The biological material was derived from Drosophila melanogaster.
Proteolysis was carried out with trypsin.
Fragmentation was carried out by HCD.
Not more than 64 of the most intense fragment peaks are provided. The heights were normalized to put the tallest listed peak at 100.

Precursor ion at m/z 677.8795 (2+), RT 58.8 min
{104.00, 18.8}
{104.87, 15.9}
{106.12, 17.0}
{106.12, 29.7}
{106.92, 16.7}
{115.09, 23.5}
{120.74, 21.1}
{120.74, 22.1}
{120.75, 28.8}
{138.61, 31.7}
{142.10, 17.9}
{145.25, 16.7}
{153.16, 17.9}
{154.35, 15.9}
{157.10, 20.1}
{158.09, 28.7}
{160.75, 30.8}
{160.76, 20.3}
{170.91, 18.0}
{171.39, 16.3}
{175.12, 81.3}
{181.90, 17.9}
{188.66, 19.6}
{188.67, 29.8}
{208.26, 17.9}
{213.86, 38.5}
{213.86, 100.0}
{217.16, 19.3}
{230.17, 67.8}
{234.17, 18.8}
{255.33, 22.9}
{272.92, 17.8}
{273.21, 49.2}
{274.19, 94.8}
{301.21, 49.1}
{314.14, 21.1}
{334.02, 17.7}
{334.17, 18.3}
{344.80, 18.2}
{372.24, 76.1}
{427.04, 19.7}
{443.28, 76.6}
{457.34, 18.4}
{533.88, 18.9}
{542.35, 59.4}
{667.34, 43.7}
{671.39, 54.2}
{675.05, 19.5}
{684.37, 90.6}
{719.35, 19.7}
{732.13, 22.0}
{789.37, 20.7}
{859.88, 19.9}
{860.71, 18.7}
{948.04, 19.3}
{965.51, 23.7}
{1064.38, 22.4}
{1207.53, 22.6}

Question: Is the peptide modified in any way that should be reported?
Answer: Affirmative: a TMT 6/10/11-plex tag on the N-terminus.

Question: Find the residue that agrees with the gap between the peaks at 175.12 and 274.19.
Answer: For a gap of 99.07, the match is valine (V), with residue mass 99.07.

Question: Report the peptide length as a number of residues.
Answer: 11 residues in total.

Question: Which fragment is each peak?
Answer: 175.12 y1; 274.19 y2; 684.37 y6; 301.21 b1; 372.24 b2; 443.28 b3; 542.35 b4; 671.39 b5; 158.09 y1-NH3; 667.34 y6-NH3; 334.17 y6-NH3++; 965.51 y9-H2O; 273.21 a1; 314.14 PSE internal; 230.17 cleaved tag

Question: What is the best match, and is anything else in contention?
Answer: {"[+229.1629]-AAAVEPPSEVR": 0.99}

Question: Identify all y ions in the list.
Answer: y1, y2 and y6.

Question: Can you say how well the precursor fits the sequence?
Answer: The mass error is -0.8 ppm, as the calculated m/z is 677.8800.